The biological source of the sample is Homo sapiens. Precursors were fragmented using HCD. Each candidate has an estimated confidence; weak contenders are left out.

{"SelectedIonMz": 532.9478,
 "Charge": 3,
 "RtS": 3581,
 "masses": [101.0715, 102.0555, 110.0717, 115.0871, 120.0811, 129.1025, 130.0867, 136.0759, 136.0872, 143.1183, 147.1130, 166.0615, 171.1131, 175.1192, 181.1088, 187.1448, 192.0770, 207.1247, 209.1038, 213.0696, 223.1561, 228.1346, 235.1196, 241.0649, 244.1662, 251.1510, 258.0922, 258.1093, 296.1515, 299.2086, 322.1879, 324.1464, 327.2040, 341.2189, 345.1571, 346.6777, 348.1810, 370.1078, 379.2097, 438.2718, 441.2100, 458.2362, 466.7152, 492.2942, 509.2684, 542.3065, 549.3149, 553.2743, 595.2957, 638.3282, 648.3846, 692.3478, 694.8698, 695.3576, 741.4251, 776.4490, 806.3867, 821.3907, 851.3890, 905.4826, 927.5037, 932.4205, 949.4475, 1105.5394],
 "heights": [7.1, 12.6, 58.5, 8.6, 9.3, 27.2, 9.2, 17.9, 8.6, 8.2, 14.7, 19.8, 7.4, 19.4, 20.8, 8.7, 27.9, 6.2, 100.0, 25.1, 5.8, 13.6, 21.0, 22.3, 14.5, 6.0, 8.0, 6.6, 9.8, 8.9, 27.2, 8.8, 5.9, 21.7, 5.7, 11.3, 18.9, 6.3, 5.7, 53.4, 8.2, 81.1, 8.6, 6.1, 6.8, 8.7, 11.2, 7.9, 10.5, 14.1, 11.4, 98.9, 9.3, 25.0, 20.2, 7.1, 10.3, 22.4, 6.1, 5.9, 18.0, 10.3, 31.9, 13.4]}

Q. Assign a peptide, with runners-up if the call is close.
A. AHLGLGVQEPHPGER - near certain, 99%

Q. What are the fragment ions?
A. {"101.0715": "imm. Q", "102.0555": "imm. E", "110.0717": "imm. H", "143.1183": "internal LG-CO", "171.1131": "internal LG", "175.1192": "y1+", "181.1088": "a2+", "207.1247": "internal PH-CO", "209.1038": "b2+", "223.1561": "internal HL-CO", "228.1346": "internal VQ", "235.1196": "internal PH", "251.1510": "internal HL", "258.1093": "internal QE", "322.1879": "b3+", "327.2040": "internal GLGV", "341.2189": "internal LGLG", "346.6777": "y6++", "379.2097": "b4+", "441.2100": "y4-NH3+", "458.2362": "y4+", "466.7152": "y8-NH3++", "492.2942": "b5+", "509.2684": "y14+++", "549.3149": "b6+", "553.2743": "y10++", "595.2957": "y5+", "638.3282": "y12++", "648.3846": "b7+", "692.3478": "y6+", "694.8698": "y13++", "776.4490": "b8+", "821.3907": "y7+", "905.4826": "b9+", "932.4205": "y8-NH3+", "949.4475": "y8+", "1105.5394": "y10+"}